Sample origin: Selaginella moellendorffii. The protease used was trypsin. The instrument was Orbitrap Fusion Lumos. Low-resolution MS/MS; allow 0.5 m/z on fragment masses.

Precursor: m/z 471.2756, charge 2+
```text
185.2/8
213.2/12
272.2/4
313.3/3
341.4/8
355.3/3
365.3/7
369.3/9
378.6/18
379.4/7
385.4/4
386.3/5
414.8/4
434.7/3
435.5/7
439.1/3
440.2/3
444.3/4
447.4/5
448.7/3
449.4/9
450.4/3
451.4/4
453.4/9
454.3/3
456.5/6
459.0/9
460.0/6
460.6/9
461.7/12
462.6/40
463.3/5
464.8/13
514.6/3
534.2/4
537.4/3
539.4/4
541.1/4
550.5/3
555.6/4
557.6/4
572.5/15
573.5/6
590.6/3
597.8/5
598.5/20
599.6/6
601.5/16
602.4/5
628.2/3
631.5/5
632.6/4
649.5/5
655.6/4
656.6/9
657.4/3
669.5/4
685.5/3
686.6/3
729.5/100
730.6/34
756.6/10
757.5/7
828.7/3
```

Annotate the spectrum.
185.2 → a2
213.2 → b2
341.4 → b4
385.4 → y3
462.6 → p-H2O++
539.4 → b6-H2O
601.5 → y5
602.4 → y5 isotope
729.5 → y7
730.6 → y7 isotope
828.7 → y8

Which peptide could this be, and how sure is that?
IVGASEPLR
Chance of being right: 0.90